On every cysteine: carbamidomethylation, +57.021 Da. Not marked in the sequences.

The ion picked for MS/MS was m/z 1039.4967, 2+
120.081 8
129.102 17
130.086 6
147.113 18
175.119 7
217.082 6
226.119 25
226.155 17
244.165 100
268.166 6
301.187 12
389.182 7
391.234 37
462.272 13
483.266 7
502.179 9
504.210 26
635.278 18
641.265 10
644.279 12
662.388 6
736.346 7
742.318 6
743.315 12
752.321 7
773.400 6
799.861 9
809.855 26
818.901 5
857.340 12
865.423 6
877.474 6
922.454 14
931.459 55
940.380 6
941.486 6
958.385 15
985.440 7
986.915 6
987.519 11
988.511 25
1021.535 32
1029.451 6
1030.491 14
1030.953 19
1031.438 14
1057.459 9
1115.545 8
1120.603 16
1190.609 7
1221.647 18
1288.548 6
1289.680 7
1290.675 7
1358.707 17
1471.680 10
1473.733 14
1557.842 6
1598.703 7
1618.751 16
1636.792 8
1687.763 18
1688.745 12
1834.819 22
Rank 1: SEPQYDHTVGSSQSLAFPK - 99%
PTMs: none; Molecular formula: C91H136N24O32; Monoisotopic mass: 2076.9752 Da; Mass error: +1.7 ppm; Intensity explained: 69%; Bonds covered: 15 of 18; Neutral mass: 2076.979 Da; Stretches of unproven order: S1-E2, P3-Q4, G10-S11
Annotation:
  147.113 y1
  244.165 y2
  391.234 y3
  462.272 y4
  662.388 y6
  877.474 y8
  1021.535 y10
  1120.603 y11
  1221.647 y12
  1358.707 y13
  1473.733 y14
  1636.792 y15
  818.901 y15 2+
  931.459 y17 2+
  217.082 b2
  857.340 b7
  958.385 b8
  1057.459 b9
  1288.548 b12
  752.321 b14 2+
  1687.763 b16
  1834.819 b17
  129.102 y1-H2O
  130.086 y1-NH3
  226.155 y2-H2O
  922.454 y17-H2O 2+
  940.380 b8-H2O
  743.315 b14-H2O 2+
  1598.703 b15-H2O
  799.861 b15-H2O 2+
  1030.491 p-H2O 2+
  226.119 int. PQ
  389.182 int. PQY
  504.210 int. PQYD
  641.265 int. PQYDH
  742.318 int. PQYDHT
  120.081 Imm-F

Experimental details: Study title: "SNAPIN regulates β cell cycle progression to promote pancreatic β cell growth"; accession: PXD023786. Organism: Mus musculus. Anti-Flag immunoprecipitation eluates from Min6 cells were reduced with DTT, alkylated with iodoacetamide, digested with trypsin on 10 kDa filters (FASP), desalted on StageTips, and analysed by shotgun LC-MS/MS on an Orbitrap Fusion Lumos. The sample was digested using trypsin. These are HCD spectra acquired on Orbitrap Fusion Lumos.